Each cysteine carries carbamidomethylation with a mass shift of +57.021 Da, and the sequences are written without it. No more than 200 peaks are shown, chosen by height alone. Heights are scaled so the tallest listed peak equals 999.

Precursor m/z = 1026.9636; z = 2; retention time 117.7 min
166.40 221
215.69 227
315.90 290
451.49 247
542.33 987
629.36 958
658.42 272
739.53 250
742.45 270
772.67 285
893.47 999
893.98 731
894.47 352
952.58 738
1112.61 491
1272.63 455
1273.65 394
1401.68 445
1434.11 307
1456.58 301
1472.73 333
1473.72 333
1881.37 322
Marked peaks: 542.33 is y(5) | 629.36 is y(6) | 742.45 is y(7) | 952.58 is y(9) | 1112.61 is y(10) | 1272.63 is y(11) | 1401.68 is y(12) | 1472.73 is y(13)
Peptide call: EGYACAECCPLLSPQGLK
Confidence: very likely, 90%
Not ruled out: -
Modifications: only the fixed ones; Molecular formula: C86H137N23O29S3; Bonds covered: 8 of 17; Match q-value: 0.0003; Source protein: Cation efflux system (CzcD-like) (czcD, O67168); Residues: 278-295; Stretches of unproven order: E1-C5, P10-L11, P14-K18

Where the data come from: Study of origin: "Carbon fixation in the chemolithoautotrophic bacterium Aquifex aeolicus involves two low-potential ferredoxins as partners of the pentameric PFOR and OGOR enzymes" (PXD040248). Origin (species): Aquifex aeolicus. Recorded for this sample: strain: VF5; material: cells; medium: SME mineral medium with thiosulfate under H2/CO2; time: late exponential phase; extract: total protein extract (5% SDS), S-Trap digestion. For digestion, trypsin was used. Tandem mass spectra were obtained on Q Exactive by means of HCD fragmentation.